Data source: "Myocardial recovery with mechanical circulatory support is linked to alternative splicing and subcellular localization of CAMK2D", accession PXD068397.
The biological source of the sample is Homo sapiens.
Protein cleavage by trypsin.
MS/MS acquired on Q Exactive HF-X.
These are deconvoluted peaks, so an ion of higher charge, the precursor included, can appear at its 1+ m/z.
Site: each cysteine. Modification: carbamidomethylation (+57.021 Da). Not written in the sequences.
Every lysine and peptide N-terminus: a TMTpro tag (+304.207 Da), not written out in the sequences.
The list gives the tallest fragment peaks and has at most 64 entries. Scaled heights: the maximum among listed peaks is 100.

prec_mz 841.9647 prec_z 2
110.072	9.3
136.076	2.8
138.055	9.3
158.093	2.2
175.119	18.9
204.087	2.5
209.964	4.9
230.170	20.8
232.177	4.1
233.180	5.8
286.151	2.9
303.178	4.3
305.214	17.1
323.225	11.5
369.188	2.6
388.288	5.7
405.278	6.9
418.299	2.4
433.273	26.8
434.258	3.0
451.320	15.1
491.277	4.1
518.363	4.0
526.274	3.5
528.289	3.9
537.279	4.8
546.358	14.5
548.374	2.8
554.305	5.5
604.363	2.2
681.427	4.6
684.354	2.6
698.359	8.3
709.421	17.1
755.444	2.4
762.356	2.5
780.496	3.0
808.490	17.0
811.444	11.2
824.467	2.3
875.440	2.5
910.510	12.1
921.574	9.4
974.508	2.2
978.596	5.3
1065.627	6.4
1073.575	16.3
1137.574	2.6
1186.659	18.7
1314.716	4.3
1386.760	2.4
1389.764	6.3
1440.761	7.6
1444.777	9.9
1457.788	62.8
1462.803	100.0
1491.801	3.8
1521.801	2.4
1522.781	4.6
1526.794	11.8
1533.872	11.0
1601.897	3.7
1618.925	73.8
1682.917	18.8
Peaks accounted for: [(175.119, "y1 +R"), (303.178, "y2 +Q"), (762.356, "y7"), (875.440, "y8 +L"), (974.508, "y9 +V"), (1137.574, "y10 +Y"), (433.273, "b1 +Q"), (546.358, "b2 +L"), (709.421, "b3 +Y"), (808.490, "b4 +V"), (921.574, "b5 +L"), (978.596, "b6 +G"), (1065.627, "b7 +S"), (158.093, "y1-NH3"), (286.151, "y2-NH3"), (554.305, "y5-CH4SO"), (698.359, "y7-CH4SO"), (811.444, "y8-CH4SO"), (910.510, "y9-CH4SO"), (1073.575, "y10-CH4SO"), (1186.659, "y11-CH4SO"), (405.278, "a1"), (518.363, "a2"), (681.427, "a3"), (780.496, "a4"), (1682.917, "precursor"), (136.076, "imm Y"), (305.214, "intact tag")]
Candidate: QLYVLGSPAM[Oxidation]QR (99%)
Chemical formula: C68[13C]7H124N18[15N]2O21S
Theoretical neutral mass: 1681.9146 Da
Mass error: +0.1 ppm
Matched intensity: 38%
From protein: Ubiquitin-like modifier-activating enzyme 7 (UBA7, P41226)
Residues: 18-29
Protein's organism: Homo sapiens
Neutral mass: 1681.915 Da